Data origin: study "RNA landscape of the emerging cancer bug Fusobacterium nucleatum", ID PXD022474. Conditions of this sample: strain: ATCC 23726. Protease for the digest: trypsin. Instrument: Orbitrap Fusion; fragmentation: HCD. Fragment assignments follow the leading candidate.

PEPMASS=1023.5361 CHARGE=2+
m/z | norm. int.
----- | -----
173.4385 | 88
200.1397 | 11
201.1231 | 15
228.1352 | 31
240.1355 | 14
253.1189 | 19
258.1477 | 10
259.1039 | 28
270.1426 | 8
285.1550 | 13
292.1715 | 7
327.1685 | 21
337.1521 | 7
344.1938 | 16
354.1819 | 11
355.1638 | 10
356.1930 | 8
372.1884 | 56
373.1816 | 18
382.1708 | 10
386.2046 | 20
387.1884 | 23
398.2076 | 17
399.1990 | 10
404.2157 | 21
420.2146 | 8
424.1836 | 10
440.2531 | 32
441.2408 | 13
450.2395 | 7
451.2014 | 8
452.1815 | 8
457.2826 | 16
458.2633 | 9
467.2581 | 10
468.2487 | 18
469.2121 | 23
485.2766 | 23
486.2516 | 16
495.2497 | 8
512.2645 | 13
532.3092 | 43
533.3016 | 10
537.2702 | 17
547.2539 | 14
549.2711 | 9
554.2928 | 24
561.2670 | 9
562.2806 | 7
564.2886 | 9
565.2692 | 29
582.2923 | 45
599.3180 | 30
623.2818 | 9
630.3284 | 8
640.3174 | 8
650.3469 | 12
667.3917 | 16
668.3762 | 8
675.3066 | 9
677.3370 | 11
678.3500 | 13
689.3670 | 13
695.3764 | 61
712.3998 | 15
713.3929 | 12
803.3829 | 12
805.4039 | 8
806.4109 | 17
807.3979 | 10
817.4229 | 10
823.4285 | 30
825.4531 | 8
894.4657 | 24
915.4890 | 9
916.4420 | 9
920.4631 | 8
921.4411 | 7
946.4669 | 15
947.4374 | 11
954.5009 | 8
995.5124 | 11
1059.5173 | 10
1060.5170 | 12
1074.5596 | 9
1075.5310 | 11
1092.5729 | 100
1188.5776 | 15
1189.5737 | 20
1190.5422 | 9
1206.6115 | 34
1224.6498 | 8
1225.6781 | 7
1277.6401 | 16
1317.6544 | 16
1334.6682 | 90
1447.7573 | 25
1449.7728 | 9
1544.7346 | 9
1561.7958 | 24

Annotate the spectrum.
404.2157 is y(3) +QEK, 532.3092 is y(4) +K, 695.3764 is y(5) +Y, 823.4285 is y(6) +Q, 894.4657 is y(7) +A, 995.5124 is y(8) +T, 1092.5729 is y(9) +P, 1206.6115 is y(10) +N, 1277.6401 is y(11) +A, 1334.6682 is y(12) +G, 1447.7573 is y(13) +I, 1561.7958 is y(14) +N, 201.1231 is b(2) +LS, 258.1477 is b(3) +G, 372.1884 is b(4) +N, 485.2766 is b(5) +L, 599.3180 is b(6) +N, 712.3998 is b(7) +I, 954.5009 is b(10) +GAN, 386.2046 is y(3)-H2O, 387.1884 is y(3)-NH3, 678.3500 is y(5)-NH3, 806.4109 is y(6)-NH3, 1074.5596 is y(9)-H2O, 1075.5310 is y(9)-NH3, 1189.5737 is y(10)-NH3, 630.3284 is y(11)-H2O++, 1317.6544 is y(12)-NH3, 240.1355 is b(3)-H2O, 354.1819 is b(4)-H2O, 355.1638 is b(4)-NH3, 467.2581 is b(5)-H2O, 468.2487 is b(5)-NH3, 582.2923 is b(6)-NH3, 344.1938 is a(4), 200.1397 is int NL-CO, 228.1352 is int NL, 259.1039 is int SGN, 270.1426 is int PTA, 285.1550 is int GNL, 356.1930 is int NIGA, 399.1990 is int GNLN, 549.2711 is int YKQE, 561.2670 is int PTAQY, 689.3670 is int PTAQYK

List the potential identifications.
1. LSGNLNIGANPTAQYKQEK: 99%

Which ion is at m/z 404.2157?
Peak m/z 404.2157 -> y(3): the last 3 residues (QEK), charge 1+.